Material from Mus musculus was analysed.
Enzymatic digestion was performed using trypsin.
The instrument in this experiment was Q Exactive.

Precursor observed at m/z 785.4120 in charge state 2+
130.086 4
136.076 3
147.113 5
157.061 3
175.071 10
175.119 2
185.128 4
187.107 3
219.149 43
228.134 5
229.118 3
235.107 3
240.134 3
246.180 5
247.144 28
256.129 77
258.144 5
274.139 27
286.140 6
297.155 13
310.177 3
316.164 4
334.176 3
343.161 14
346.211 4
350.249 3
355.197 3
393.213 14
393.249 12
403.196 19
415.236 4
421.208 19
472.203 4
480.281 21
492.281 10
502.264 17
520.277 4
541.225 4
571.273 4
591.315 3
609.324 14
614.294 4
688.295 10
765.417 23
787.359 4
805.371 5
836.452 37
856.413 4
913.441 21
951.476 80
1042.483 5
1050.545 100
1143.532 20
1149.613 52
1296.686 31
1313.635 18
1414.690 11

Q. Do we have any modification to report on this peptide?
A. Modified: yes (formylation on K9).

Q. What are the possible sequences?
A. SSVFVVDAK[+27.9949]ESFVK (highly likely, 90%)

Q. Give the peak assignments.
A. 130.086 (y1-NH3+); 147.113 (y1+); 157.061 (b2-H2O+); 175.071 (b2+); 187.107 (int(SV)); 219.149 (int(VF-CO)); 228.134 (int(AK[+27.9949])); 235.107 (int(SF)); 246.180 (y2+); 247.144 (int(VF)); 256.129 (b3-H2O+); 258.144 (int(K[+27.9949]E-CO)); 274.139 (b3+); 286.140 (int(K[+27.9949]E)); 316.164 (int(SVF-H2O)); 334.176 (int(SVF)); 343.161 (int(DAK[+27.9949])); 346.211 (int(VFV)); 393.213 (a4+); 393.249 (y3+); 403.196 (b4-H2O+); 421.208 (b4+); 472.203 (int(DAK[+27.9949]E)); 480.281 (y4+); 492.281 (a5+); 502.264 (b5-H2O+); 520.277 (b5+); 591.315 (y5-H2O+); 609.324 (y5+); 765.417 (y6+); 836.452 (y7+); 951.476 (y8+); 1050.545 (y9+); 1149.613 (y10+); 1296.686 (y11+)

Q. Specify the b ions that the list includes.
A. b2, b3, b4 and b5.

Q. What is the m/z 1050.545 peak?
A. m/z 1050.545 is y9+: the last 9 residues (VDAKESFVK), charge 1+.

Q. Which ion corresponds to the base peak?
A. The ion at m/z 1050.545 is y9+, corresponding to the last 9 residues (VDAKESFVK), charge 1+.

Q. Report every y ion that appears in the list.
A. y1, y2, y3, y4, y5, y6, y7, y8, y9, y10 and y11.